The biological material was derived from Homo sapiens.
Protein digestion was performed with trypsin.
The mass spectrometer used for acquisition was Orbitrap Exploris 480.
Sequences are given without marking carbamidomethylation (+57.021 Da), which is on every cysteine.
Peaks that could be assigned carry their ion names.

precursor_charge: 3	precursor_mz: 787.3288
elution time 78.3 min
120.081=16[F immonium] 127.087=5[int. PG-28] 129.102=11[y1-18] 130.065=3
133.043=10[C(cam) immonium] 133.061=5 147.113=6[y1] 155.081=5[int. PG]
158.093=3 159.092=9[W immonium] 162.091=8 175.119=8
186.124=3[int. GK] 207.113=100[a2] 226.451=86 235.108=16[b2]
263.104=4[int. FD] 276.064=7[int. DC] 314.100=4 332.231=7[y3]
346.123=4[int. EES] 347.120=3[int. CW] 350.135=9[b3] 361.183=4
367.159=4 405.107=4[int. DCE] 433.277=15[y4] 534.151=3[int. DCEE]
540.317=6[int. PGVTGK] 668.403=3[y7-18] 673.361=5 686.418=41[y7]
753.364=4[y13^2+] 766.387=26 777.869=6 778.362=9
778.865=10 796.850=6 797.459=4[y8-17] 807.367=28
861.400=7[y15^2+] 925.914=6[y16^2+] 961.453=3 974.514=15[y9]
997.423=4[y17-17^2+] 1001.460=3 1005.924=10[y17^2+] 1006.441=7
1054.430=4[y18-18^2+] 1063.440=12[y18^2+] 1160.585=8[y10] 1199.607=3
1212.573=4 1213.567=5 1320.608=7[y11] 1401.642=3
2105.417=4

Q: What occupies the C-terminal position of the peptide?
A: Lysine, K.

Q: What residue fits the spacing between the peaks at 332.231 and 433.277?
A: A difference of 101.046 is observed; it matches threonine (T), residue mass 101.048.

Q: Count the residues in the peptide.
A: It contains 20 residues.

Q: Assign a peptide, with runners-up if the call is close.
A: SFDCEESGQCWCQPGVTGKK, 99%